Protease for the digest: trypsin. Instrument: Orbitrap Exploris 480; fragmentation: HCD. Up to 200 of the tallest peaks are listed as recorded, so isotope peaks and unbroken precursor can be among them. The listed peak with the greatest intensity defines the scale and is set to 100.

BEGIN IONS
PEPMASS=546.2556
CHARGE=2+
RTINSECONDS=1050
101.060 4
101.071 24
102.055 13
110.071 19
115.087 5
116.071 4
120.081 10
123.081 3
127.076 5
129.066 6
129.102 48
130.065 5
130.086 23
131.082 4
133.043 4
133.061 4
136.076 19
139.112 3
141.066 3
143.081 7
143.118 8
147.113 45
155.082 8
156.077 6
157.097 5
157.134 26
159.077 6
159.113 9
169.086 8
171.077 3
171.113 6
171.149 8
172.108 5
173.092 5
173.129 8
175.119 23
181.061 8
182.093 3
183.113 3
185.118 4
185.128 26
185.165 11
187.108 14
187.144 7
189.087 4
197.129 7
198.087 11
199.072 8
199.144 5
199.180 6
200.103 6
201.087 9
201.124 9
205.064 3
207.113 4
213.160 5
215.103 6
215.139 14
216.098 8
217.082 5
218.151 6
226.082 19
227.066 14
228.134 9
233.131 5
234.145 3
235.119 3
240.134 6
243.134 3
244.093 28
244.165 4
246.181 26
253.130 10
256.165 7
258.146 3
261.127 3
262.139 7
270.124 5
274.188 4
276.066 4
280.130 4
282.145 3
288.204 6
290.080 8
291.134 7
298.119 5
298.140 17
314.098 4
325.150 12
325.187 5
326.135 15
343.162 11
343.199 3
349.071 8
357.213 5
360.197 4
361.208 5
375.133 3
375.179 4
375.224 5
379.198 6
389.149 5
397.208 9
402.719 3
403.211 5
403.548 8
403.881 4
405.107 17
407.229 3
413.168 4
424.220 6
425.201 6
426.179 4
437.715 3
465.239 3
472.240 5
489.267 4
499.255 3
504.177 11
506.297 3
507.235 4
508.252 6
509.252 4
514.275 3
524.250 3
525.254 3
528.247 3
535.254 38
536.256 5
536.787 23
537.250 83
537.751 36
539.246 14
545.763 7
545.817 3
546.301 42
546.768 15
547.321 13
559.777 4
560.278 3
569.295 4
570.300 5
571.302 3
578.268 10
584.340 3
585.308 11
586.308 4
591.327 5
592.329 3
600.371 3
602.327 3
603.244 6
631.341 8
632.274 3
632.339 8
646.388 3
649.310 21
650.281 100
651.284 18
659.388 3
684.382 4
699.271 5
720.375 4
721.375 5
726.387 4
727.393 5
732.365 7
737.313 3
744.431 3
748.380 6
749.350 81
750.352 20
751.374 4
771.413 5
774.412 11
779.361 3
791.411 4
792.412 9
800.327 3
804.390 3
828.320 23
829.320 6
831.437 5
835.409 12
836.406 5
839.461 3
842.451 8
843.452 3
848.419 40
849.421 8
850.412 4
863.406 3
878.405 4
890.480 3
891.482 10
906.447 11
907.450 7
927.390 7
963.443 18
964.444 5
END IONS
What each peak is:
  101.071 a1
  102.055 Imm-E
  129.102 y1-H2O
  130.086 y1-NH3
  133.043 Imm-C(cam)
  147.113 y1
  171.149 int. VV-CO
  187.108 int. DV-CO
  199.144 int. VV
  215.103 int. DV
  216.098 a2
  226.082 b2-H2O
  227.066 b2-NH3
  244.093 b2
  246.181 y2
  276.066 int. DC[+57.0215]
  290.080 int. C[+57.0215]E
  325.150 b3-H2O
  326.135 b3-NH3
  343.162 b3
  357.213 y3-H2O
  375.133 int. VDC[+57.0215]
  375.179 y6++
  375.224 y3
  389.149 int. C[+57.0215]EV
  405.107 int. DC[+57.0215]E
  424.220 b4-H2O
  425.201 b4-NH3
  504.177 int. VDC[+57.0215]E
  535.254 y4
  536.256 y4 13C
  537.250 precursor-H2O++
  537.751 precursor-H2O++ 13C
  539.246 b5-H2O
  632.274 y5-H2O
  650.281 y5
  651.284 y5 13C
  699.271 b6-H2O
  749.350 y6
  750.352 y6 13C
  828.320 b7-H2O
  829.320 b7-H2O 13C
  848.419 y7
  849.421 y7 13C
  927.390 b8-H2O
  963.443 y8
  964.444 y8 13C
Proposed sequence: QDVVDC[+57.0215]EVK
How sure: 0.99
Modified residues: carbamidomethylation on C6; Calculated mass: 1090.4965 Da; Error: +0.2 ppm; Intensity explained: 48%; Bond coverage: 8 of 8; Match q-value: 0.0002; Measured neutral mass: 1090.497 Da